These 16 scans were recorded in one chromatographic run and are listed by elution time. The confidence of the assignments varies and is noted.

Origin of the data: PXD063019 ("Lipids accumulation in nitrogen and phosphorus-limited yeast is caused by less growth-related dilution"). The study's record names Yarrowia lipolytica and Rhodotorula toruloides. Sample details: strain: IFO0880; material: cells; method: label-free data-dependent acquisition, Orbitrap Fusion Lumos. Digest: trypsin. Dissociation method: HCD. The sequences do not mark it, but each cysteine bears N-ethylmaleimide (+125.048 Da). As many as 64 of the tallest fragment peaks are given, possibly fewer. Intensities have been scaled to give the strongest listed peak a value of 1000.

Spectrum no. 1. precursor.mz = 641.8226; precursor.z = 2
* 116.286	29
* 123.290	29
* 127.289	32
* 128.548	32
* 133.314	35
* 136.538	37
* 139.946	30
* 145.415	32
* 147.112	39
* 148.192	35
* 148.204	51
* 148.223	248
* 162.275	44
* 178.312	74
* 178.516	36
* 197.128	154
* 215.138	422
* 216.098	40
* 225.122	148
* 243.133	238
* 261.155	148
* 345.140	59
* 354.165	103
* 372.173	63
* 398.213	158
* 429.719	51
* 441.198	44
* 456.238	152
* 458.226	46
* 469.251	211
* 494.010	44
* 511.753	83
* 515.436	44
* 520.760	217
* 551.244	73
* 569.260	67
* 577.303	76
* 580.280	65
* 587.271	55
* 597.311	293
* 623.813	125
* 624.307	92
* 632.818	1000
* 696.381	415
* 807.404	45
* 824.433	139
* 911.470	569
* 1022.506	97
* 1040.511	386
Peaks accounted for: 147.112 -> y1; 261.155 -> y2; 398.213 -> y3; 469.251 -> y4; 597.311 -> y5; 696.381 -> y6; 824.433 -> y7; 911.470 -> y8; 456.238 -> y8(2+); 1040.511 -> y9; 520.760 -> y9(2+); 577.303 -> y10(2+); 243.133 -> b2; 372.173 -> b3; 587.271 -> b5; 1022.506 -> b9; 511.753 -> b9(2+); 580.280 -> y5-NH3; 807.404 -> y7-NH3; 225.122 -> b2-H2O; 354.165 -> b3-H2O; 441.198 -> b4-H2O; 569.260 -> b5-H2O; 215.138 -> a2; 632.818 -> p-H2O(2+); 216.098 -> int(SQ); 345.140 -> int(ESQ); 458.226 -> int(LESQ)
Top hit: ELESQVQAHNK
ID confidence: secure, 99%

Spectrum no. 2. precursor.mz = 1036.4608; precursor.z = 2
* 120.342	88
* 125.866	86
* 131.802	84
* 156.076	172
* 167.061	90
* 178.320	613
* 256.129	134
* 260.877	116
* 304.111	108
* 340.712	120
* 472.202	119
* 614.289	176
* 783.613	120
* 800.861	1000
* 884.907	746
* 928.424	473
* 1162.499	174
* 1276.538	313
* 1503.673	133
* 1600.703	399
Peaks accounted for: 156.076 -> y1; 614.289 -> y7; 1162.499 -> y13; 1276.538 -> y14; 1503.673 -> y16; 1600.703 -> y17; 800.861 -> y17(2+); 884.907 -> y19(2+); 928.424 -> y20(2+); 304.111 -> b3; 472.202 -> b5; 256.129 -> int(SPA)
Top hit: SESPAPNLNSTSSGEGSTAAAH
ID confidence: probable, 90%

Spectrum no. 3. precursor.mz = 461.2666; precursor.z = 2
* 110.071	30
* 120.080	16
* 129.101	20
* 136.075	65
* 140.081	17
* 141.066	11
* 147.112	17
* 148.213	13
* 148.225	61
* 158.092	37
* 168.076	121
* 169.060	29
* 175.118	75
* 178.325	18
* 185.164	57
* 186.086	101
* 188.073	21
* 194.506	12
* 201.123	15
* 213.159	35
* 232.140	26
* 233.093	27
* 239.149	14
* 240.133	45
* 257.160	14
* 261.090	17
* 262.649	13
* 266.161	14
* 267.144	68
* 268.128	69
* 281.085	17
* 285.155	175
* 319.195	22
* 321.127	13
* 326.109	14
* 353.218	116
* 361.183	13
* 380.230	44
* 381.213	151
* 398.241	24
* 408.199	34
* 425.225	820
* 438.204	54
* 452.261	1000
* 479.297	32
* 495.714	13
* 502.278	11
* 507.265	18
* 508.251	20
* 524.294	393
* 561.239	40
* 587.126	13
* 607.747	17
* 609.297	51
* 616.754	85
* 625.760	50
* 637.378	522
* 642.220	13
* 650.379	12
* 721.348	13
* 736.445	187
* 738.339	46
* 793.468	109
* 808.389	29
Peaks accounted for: 175.118 -> y1; 425.225 -> y3; 524.294 -> y4; 262.649 -> y4(2+); 637.378 -> y5; 319.195 -> y5(2+); 736.445 -> y6; 793.468 -> y7; 186.086 -> b2; 285.155 -> b3; 398.241 -> b4; 408.199 -> y3-NH3; 507.265 -> y4-NH3; 168.076 -> b2-H2O; 169.060 -> b2-NH3; 267.144 -> b3-H2O; 268.128 -> b3-NH3; 380.230 -> b4-H2O; 381.213 -> b4-NH3; 479.297 -> b5-H2O; 158.092 -> a2; 257.160 -> a3; 452.261 -> p-H2O(2+); 185.164 -> int(VL-CO); 213.159 -> int(VL); 110.071 -> imm H
Top hit: QGVLVPH(ox)R
ID confidence: favoured, 65%
Alternatives: QGVLVP(ox)HR [outside chance, 10%]
The doubt is over which residue is modified.

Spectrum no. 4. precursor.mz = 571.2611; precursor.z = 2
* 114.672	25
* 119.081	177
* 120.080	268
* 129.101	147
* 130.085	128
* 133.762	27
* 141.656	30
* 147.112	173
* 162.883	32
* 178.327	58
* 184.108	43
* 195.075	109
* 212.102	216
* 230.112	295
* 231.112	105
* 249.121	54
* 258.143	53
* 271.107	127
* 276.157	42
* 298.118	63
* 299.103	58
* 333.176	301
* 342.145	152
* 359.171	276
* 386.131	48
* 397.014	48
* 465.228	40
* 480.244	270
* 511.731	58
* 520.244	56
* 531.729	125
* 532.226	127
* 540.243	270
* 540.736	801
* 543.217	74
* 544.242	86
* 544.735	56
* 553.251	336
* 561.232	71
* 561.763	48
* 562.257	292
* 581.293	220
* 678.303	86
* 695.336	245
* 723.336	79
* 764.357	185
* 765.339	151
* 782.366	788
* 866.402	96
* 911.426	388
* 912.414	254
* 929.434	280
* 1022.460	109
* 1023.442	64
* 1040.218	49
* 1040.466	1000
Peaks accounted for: no ion series assigned
Top hit: no peptide assigned

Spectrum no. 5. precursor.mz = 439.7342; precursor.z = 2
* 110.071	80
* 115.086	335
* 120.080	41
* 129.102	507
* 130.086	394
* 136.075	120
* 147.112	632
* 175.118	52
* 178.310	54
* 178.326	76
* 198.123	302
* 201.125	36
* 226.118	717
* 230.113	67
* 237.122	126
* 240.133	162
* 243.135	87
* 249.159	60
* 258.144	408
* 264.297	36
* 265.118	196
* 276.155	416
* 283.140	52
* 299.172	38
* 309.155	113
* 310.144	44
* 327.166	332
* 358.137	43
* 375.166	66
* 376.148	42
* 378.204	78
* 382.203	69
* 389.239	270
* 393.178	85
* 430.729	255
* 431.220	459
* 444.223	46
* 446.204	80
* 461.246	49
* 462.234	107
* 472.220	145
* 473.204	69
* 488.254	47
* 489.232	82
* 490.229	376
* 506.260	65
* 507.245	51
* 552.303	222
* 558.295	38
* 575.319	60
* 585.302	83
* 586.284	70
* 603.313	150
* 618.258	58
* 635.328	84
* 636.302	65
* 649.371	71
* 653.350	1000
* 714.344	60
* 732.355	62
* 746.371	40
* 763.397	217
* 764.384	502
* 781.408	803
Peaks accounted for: 147.112 -> y1; 276.155 -> y2; 389.239 -> y3; 552.303 -> y4; 653.350 -> y5; 781.408 -> y6; 226.118 -> b2; 327.166 -> b3; 490.229 -> b4; 603.313 -> b5; 732.355 -> b6; 129.102 -> y1-H2O; 130.086 -> y1-NH3; 258.144 -> y2-H2O; 763.397 -> y6-H2O; 764.384 -> y6-NH3; 382.203 -> y6-H2O(2+); 309.155 -> b3-H2O; 472.220 -> b4-H2O; 473.204 -> b4-NH3; 585.302 -> b5-H2O; 586.284 -> b5-NH3; 714.344 -> b6-H2O; 198.123 -> a2; 299.172 -> a3; 462.234 -> a4; 575.319 -> a5; 430.729 -> p-H2O(2+); 431.220 -> p-NH3(2+); 230.113 -> int(QT); 237.122 -> int(TY-CO); 243.135 -> int(IE); 265.118 -> int(TY); 375.166 -> int(QTY-H2O); 378.204 -> int(TYI); 393.178 -> int(QTY); 506.260 -> int(QTYI); 507.245 -> int(TYIE); 136.075 -> imm Y
Top hit: PQTYIEK
ID confidence: secure, 99%

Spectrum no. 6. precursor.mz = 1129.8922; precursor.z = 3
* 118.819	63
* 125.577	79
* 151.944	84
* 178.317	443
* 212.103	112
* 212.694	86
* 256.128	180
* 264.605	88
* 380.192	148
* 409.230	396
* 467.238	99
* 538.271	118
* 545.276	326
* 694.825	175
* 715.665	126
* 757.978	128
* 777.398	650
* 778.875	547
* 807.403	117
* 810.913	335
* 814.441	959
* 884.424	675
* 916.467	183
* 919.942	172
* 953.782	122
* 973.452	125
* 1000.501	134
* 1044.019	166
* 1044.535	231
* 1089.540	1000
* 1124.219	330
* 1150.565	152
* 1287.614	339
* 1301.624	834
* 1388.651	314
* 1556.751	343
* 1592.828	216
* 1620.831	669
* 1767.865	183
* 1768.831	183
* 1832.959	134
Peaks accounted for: 409.230 -> y3; 538.271 -> y4; 777.398 -> y7; 1089.540 -> y10; 545.276 -> y10(2+); 1301.624 -> y12; 1388.651 -> y13; 694.825 -> y13(2+); 1556.751 -> y15; 778.875 -> y15(2+); 884.424 -> y17(2+); 919.942 -> y18(2+); 1287.614 -> y26(2+); 814.441 -> b8; 1620.831 -> b17; 810.913 -> b17(2+); 916.467 -> b19(2+); 1000.501 -> b21(2+); 1044.019 -> b22(2+); 380.192 -> y7-H2O(2+); 1592.828 -> a17; 1124.219 -> p-NH3(3+); 212.103 -> int(PN); 256.128 -> int(GPT)
Top hit: LRTTSGPTPPPSAASQAPNPASPDPSQPAAEPHR
ID confidence: probable, 90%

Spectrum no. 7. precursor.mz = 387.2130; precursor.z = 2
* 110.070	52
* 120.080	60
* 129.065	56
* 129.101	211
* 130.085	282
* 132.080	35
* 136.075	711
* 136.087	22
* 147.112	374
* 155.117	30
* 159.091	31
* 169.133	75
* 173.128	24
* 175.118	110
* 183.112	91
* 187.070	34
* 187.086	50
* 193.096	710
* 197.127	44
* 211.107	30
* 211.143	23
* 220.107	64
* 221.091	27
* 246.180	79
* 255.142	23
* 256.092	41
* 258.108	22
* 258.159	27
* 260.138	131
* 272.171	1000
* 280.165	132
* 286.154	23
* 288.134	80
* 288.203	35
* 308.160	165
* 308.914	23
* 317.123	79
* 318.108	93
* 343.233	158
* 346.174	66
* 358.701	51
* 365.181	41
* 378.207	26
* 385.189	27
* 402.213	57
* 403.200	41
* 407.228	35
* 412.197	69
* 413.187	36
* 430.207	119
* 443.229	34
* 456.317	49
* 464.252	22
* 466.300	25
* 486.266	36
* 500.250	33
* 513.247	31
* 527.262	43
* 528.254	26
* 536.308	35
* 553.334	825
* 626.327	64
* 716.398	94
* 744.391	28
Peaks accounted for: 147.112 -> y1; 246.180 -> y2; 343.233 -> y3; 456.317 -> y4; 553.334 -> y5; 716.398 -> y6; 358.701 -> y6(2+); 221.091 -> b2; 318.108 -> b3; 129.101 -> y1-H2O; 130.085 -> y1-NH3; 536.308 -> y5-NH3; 193.096 -> a2; 378.207 -> p-H2O(2+); 169.133 -> int(PV-CO); 183.112 -> int(N(-nh3)I-CO); 197.127 -> int(PV); 211.107 -> int(N(-nh3)I); 211.143 -> int(IP); 308.160 -> int(N(-nh3)IP); 407.228 -> int(N(-nh3)IPV); 136.075 -> imm Y
Top hit: GYN(-nh3)IPVK
ID confidence: probable, 90%

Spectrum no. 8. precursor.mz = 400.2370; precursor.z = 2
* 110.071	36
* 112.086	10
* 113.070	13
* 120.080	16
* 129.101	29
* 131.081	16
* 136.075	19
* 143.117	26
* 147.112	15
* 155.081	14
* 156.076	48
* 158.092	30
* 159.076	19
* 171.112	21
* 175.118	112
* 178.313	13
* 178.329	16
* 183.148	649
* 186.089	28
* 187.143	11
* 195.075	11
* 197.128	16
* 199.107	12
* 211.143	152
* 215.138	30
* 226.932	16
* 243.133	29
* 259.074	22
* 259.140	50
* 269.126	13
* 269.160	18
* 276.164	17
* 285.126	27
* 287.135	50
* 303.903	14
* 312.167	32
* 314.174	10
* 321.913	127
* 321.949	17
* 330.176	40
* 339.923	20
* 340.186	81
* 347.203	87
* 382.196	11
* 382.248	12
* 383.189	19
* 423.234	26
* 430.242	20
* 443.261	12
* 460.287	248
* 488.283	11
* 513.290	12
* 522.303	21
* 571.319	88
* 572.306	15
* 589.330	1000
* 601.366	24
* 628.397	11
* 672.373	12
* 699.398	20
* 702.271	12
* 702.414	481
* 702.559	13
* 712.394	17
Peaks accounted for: 175.118 -> y1; 276.164 -> y2; 347.203 -> y3; 460.287 -> y4; 589.330 -> y5; 702.414 -> y6; 211.143 -> b2; 340.186 -> b3; 158.092 -> y1-NH3; 259.140 -> y2-NH3; 330.176 -> y3-NH3; 443.261 -> y4-NH3; 571.319 -> y5-H2O; 572.306 -> y5-NH3; 183.148 -> a2; 215.138 -> int(IE-CO); 243.133 -> int(IE); 112.086 -> imm R-NH3
Top hit: PIEIATR
ID confidence: secure, 99%

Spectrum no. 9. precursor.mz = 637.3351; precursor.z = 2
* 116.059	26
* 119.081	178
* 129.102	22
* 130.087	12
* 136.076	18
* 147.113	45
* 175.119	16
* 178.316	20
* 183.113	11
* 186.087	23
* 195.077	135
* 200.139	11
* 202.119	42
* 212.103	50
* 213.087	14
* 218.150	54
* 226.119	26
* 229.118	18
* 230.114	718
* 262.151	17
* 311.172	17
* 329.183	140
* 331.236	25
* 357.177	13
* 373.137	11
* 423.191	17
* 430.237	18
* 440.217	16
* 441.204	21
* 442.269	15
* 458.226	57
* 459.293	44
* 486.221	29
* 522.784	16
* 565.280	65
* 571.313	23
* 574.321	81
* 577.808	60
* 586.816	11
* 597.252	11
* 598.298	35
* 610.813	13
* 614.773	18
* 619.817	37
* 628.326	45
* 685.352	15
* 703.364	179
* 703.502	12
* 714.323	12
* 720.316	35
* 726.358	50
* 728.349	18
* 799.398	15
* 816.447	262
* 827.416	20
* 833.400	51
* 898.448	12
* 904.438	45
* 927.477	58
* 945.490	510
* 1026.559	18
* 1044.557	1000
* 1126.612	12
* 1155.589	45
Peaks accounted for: 147.113 -> y1; 218.150 -> y2; 331.236 -> y3; 459.293 -> y4; 574.321 -> y5; 703.364 -> y6; 816.447 -> y7; 945.490 -> y8; 1044.557 -> y9; 522.784 -> y9(2+); 586.816 -> y10(2+); 230.114 -> b2; 329.183 -> b3; 458.226 -> b4; 571.313 -> b5; 129.102 -> y1-H2O; 130.087 -> y1-NH3; 200.139 -> y2-H2O; 442.269 -> y4-NH3; 685.352 -> y6-H2O; 927.477 -> y8-H2O; 1026.559 -> y9-H2O; 1155.589 -> y10-NH3; 577.808 -> y10-H2O(2+); 212.103 -> b2-H2O; 213.087 -> b2-NH3; 311.172 -> b3-H2O; 440.217 -> b4-H2O; 202.119 -> a2; 628.326 -> p-H2O(2+); 229.118 -> int(VE); 357.177 -> int(QVE); 373.137 -> int(EN(deam)Q); 486.221 -> int(LEN(deam)Q)
Top hit: TQVELEN(deam)QIAK
ID confidence: secure, 98%

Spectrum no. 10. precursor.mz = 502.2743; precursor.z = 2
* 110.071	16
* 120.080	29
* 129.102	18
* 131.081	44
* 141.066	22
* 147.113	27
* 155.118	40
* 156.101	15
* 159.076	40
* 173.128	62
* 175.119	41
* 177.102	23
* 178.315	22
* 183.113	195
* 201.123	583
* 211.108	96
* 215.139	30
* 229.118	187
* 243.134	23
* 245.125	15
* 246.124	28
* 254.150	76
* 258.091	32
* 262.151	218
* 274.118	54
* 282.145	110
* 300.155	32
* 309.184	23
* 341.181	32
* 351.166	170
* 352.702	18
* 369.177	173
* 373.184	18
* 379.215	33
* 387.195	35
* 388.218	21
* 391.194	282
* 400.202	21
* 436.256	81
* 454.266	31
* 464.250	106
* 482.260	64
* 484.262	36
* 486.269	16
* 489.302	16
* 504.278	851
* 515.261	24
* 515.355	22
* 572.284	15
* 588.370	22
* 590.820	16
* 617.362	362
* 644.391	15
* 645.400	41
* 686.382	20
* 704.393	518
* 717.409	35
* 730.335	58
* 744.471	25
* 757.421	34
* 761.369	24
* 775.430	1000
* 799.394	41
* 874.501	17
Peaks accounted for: 175.119 -> y1; 262.151 -> y2; 391.194 -> y3; 504.278 -> y4; 617.362 -> y5; 309.184 -> y5(2+); 704.393 -> y6; 352.702 -> y6(2+); 775.430 -> y7; 388.218 -> y7(2+); 874.501 -> y8; 229.118 -> b2; 300.155 -> b3; 245.125 -> y2-NH3; 373.184 -> y3-H2O; 486.269 -> y4-H2O; 686.382 -> y6-H2O; 757.421 -> y7-H2O; 379.215 -> y7-H2O(2+); 211.108 -> b2-H2O; 282.145 -> b3-H2O; 369.177 -> b4-H2O; 482.260 -> b5-H2O; 201.123 -> a2; 131.081 -> int(AS-CO); 141.066 -> int(AS-H2O); 159.076 -> int(AS); 215.139 -> int(LE-CO); 243.134 -> int(LE)
Top hit: EVASILESR
ID confidence: secure, 99%

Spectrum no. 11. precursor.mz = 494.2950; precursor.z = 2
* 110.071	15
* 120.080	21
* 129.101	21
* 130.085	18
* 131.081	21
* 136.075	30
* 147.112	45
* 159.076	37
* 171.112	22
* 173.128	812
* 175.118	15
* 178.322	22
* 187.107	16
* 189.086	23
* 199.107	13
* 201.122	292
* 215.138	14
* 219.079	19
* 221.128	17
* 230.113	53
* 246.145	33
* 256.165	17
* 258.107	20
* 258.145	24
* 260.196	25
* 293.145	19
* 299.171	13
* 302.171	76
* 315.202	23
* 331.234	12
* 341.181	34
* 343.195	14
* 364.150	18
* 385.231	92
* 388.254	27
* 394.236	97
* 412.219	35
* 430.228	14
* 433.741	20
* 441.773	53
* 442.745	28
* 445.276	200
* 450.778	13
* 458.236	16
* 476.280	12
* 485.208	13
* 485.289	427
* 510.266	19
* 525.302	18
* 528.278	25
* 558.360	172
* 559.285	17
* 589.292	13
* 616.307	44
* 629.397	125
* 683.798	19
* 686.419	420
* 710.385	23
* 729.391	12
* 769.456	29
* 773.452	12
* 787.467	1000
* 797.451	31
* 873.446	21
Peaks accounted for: 147.112 -> y1; 260.196 -> y2; 331.234 -> y3; 388.254 -> y4; 445.276 -> y5; 558.360 -> y6; 629.397 -> y7; 315.202 -> y7(2+); 686.419 -> y8; 787.467 -> y9; 394.236 -> y9(2+); 450.778 -> y10(2+); 201.122 -> b2; 302.171 -> b3; 430.228 -> b5; 129.101 -> y1-H2O; 130.085 -> y1-NH3; 769.456 -> y9-H2O; 385.231 -> y9-H2O(2+); 441.773 -> y10-H2O(2+); 341.181 -> b4-H2O; 412.219 -> b5-H2O; 525.302 -> b6-H2O; 710.385 -> b9-H2O; 173.128 -> a2; 485.289 -> p-H2O(2+); 131.081 -> int(TG-CO); 159.076 -> int(TG); 171.112 -> int(LG); 215.138 -> int(LT); 230.113 -> int(TGA); 299.171 -> int(GALG); 343.195 -> int(LTGA)
Top hit: SLTGALGGALK
ID confidence: secure, 99%

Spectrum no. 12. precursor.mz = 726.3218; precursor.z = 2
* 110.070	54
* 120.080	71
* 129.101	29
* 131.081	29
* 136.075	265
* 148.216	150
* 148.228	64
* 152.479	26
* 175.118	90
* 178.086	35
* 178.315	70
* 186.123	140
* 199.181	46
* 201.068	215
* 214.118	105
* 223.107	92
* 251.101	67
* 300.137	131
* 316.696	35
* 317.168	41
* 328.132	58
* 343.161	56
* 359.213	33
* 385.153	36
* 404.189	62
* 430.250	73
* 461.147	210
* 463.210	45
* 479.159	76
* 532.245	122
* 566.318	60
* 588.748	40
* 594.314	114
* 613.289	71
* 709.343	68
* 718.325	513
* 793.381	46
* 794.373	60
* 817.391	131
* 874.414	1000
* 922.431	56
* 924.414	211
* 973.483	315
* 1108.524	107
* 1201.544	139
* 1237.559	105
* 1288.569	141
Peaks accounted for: 175.118 -> y1; 404.189 -> y3; 532.245 -> y4; 718.325 -> y5; 817.391 -> y6; 874.414 -> y7; 973.483 -> y8; 1201.544 -> y9; 1288.569 -> y10; 251.101 -> b2; 479.159 -> b3; 461.147 -> b3-H2O; 223.107 -> a2; 300.137 -> int(CV-CO); 328.132 -> int(CV); 385.153 -> int(CVG); 136.075 -> imm Y
Top hit: YSCVGVWQNDR
ID confidence: secure, 99%

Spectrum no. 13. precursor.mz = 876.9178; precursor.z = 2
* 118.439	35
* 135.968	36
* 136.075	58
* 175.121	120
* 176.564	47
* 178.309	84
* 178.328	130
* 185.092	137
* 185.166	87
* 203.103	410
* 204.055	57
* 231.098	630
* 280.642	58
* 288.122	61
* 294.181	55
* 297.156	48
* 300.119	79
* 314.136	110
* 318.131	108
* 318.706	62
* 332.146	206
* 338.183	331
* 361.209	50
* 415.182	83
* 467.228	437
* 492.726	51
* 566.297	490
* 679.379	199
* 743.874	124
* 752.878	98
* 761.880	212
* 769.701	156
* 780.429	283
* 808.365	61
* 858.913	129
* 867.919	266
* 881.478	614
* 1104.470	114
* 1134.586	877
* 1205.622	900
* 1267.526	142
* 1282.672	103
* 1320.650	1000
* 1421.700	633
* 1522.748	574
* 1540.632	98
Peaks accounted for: 175.121 -> y1; 338.183 -> y2; 467.228 -> y3; 566.297 -> y4; 679.379 -> y5; 780.429 -> y6; 881.478 -> y7; 1134.586 -> y10; 1205.622 -> y11; 1320.650 -> y12; 1421.700 -> y13; 1522.748 -> y14; 761.880 -> y14(2+); 231.098 -> b2; 332.146 -> b3; 752.878 -> y14-H2O(2+); 314.136 -> b3-H2O; 415.182 -> b4-H2O; 203.103 -> a2; 867.919 -> p-H2O(2+); 288.122 -> int(TDA); 300.119 -> int(TTD-H2O); 318.131 -> int(TTD); 136.075 -> imm Y
Top hit: TETTDAN(-nh3)GVTTIVEYR
ID confidence: favoured, 70%

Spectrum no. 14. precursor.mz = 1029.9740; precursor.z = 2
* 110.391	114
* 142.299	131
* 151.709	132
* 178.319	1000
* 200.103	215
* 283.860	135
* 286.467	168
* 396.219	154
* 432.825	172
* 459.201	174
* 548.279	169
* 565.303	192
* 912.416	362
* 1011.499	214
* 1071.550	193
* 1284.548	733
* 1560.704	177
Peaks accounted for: 459.201 -> y4; 912.416 -> y8; 1284.548 -> y12; 1560.704 -> y14; 200.103 -> b2
Top hit: AQIGEYLGEGEPENIATMH
ID confidence: probable, 90%

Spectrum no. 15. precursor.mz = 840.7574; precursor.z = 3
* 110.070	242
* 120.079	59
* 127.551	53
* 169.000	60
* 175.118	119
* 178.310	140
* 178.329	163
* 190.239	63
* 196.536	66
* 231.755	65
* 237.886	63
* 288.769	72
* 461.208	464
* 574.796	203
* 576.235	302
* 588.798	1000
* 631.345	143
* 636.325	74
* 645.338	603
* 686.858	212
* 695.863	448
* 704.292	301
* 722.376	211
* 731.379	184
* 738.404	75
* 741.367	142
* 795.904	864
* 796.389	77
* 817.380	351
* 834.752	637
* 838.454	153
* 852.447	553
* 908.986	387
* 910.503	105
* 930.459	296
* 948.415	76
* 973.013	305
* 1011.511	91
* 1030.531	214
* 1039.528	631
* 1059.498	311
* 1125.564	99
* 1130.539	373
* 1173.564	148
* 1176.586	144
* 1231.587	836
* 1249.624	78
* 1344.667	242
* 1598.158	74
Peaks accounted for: 175.118 -> y1; 461.208 -> y5; 576.235 -> y6; 704.292 -> y7; 817.380 -> y8; 930.459 -> y9; 1059.498 -> y10; 1130.539 -> y11; 1231.587 -> y12; 1344.667 -> y13; 741.367 -> y14(2+); 1125.564 -> y21(2+); 738.404 -> b6; 1039.528 -> b9; 1176.586 -> b10; 588.798 -> b10(2+); 645.338 -> b11(2+); 695.863 -> b12(2+); 731.379 -> b13(2+); 795.904 -> b14(2+); 852.447 -> b15(2+); 908.986 -> b16(2+); 973.013 -> b17(2+); 1030.531 -> b18(2+); 1173.564 -> b22(2+); 636.325 -> b11-H2O(2+); 686.858 -> b12-H2O(2+); 722.376 -> b13-H2O(2+); 834.752 -> p-H2O(3+); 110.070 -> imm H
Top hit: NRIPAWTAEHLTAELLQN(deam)GGGDR
ID confidence: secure, 99%

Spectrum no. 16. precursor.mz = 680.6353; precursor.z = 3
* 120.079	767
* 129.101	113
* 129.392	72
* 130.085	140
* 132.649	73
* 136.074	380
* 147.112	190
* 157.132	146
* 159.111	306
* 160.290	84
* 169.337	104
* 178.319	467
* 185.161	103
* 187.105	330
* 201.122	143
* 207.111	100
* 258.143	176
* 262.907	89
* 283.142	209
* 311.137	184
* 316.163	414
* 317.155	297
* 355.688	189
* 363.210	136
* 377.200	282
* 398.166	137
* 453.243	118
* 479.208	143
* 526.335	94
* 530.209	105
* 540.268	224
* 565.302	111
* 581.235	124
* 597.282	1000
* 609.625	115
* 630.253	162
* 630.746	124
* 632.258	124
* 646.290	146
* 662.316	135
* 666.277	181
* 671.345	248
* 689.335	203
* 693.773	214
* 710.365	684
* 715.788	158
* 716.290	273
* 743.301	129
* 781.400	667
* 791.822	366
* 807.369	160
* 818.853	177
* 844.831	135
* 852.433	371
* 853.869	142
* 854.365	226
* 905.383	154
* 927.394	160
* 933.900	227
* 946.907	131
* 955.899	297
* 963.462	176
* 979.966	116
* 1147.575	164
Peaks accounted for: 147.112 -> y1; 377.200 -> y3; 540.268 -> y4; 597.282 -> y5; 710.365 -> y6; 355.688 -> y6(2+); 781.400 -> y7; 852.433 -> y8; 715.788 -> y13(2+); 853.869 -> y15(2+); 927.394 -> y16(2+); 187.105 -> b2; 129.101 -> y1-H2O; 130.085 -> y1-NH3; 258.143 -> y2-H2O; 963.462 -> y9-NH3; 316.163 -> b3-H2O; 159.111 -> a2; 283.142 -> int(FY-CO); 311.137 -> int(FY); 398.166 -> int(SFY); 120.079 -> imm F; 136.074 -> imm Y; 716.290 -> y13(2+) M+1; 854.365 -> y15(2+) M+1
Top hit: VSFYLPANDQAALGYTEK with an iron(III) ion in place of three protons (+52.911 Da) (unlocalised)
ID confidence: probable, 90%